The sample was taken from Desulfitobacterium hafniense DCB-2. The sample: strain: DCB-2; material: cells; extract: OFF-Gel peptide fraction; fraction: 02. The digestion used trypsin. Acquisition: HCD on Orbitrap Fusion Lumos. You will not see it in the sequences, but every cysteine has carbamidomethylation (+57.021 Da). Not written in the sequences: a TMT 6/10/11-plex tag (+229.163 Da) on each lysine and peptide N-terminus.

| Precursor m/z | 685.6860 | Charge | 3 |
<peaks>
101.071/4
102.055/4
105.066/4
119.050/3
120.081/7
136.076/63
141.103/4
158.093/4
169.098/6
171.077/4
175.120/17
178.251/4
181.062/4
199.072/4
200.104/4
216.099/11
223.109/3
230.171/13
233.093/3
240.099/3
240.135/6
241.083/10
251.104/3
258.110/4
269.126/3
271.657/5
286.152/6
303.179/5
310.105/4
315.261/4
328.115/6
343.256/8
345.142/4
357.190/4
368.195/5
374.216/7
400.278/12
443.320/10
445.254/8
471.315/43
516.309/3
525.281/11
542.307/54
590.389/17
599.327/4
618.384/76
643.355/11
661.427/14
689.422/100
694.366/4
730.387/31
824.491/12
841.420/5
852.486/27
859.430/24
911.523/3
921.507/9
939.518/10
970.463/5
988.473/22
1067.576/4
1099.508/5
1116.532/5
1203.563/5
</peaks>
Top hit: LGAFAYSQEESTPAAQR (confidence 99%)
Modifications: only the fixed ones
Elemental formula: C87[13C]4H140N23[15N]O30
Theoretical neutral mass: 2054.0272 Da
Precursor mass error: +4.4 ppm
Cleavages seen: 16 of 16
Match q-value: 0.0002
From protein: Ribosomal protein uS12 methylthiotransferase RimO (rimO, Q24W37)
Location: 333-349
Observed mass: 2054.036 Da
Peak identities:
  101.071 Q immonium
  102.055 E immonium
  120.081 F immonium
  136.076 Y immonium
  141.103 int(PA-28)
  158.093 y1-17
  169.098 int(PA)
  175.120 y1
  200.104 int(AQ)
  216.099 int(SQ)
  223.109 int(YS-28)
  230.171 cleaved tag
  233.093 int(YS-18)
  240.099 int(QE-18)
  240.135 int(PAA)
  251.104 int(YS)
  258.110 int(QE)
  271.657 y5^2
  286.152 y2-17
  303.179 y2
  315.261 a1
  343.256 b1
  345.142 int(SQE)
  357.190 y3-17
  368.195 int(PAAQ)
  374.216 y3
  400.278 b2
  443.320 a3
  445.254 y4
  471.315 b3
  525.281 y5-17
  542.307 y5
  590.389 a4
  618.384 b4
  643.355 y6
  661.427 a5
  689.422 b5
  730.387 y7
  824.491 a6
  841.420 y8-18
  852.486 b6
  859.430 y8
  911.523 a7
  921.507 b7-18
  939.518 b7
  970.463 y9-18
  988.473 y9
  1067.576 b8
  1099.508 y10-17
  1116.532 y10
  1203.563 y11